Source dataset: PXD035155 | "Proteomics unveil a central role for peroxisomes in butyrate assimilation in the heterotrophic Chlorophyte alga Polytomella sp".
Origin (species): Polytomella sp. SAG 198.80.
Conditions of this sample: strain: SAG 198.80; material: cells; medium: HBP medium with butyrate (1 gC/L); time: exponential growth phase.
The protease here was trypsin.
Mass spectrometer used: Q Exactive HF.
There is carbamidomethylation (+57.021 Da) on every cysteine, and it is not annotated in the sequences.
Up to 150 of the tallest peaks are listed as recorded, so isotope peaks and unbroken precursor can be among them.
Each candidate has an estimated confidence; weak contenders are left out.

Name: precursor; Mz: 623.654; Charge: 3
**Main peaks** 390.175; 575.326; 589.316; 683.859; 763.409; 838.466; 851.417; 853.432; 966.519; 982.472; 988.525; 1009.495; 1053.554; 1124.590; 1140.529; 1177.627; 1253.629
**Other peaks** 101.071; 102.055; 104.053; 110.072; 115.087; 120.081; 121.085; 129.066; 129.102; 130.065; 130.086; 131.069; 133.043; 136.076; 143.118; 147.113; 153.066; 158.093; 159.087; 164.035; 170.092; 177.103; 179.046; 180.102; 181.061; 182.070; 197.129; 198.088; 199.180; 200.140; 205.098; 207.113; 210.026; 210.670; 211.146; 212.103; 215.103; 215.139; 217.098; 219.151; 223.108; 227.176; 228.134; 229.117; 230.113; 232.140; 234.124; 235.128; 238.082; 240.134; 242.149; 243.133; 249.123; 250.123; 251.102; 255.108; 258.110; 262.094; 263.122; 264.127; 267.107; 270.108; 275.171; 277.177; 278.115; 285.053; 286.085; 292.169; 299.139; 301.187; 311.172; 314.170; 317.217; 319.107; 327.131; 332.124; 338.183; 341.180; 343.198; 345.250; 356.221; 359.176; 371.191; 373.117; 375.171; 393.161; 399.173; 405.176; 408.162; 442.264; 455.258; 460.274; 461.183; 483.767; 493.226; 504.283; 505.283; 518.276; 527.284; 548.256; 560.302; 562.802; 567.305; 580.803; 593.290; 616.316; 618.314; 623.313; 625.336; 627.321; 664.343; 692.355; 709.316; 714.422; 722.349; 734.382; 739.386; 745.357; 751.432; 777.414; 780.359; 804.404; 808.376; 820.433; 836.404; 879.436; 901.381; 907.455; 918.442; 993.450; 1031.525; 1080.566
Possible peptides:
  NM[Oxidation]GAILEASGASYKDVVK 0.99
Formula: C80H133N21O28S; Cleavages seen: 12 of 17; Protein: Uncharacterized protein (PPAR00522_LOCUS7895, A0A7S0YI07); Measured neutral mass: 1867.940 Da
Annotation: E immonium = 102.055, M immonium = 104.053, y1-18 = 129.102, y1-17 = 130.086, Y immonium = 136.076, y1 = 147.113, b2-64 = 198.088, int GAI = 242.149, b3-64 = 255.108, int LEA = 314.170, b3 = 319.107, int KDV = 343.198, y3 = 345.250, b4-17 = 373.117, y4-18 = 442.264, y8(2+) = 455.258, y4 = 460.274, y9(2+) = 483.767, y10-18(2+) = 518.276, y10(2+) = 527.284, y11(2+) = 562.802, b6 = 616.316, y12-18(2+) = 618.314, y12(2+) = 627.321, y13(2+) = 683.859, b7 = 745.357, y6 = 751.432, y7 = 838.466, y9 = 966.519, y10 = 1053.554, y11 = 1124.590, y12 = 1253.629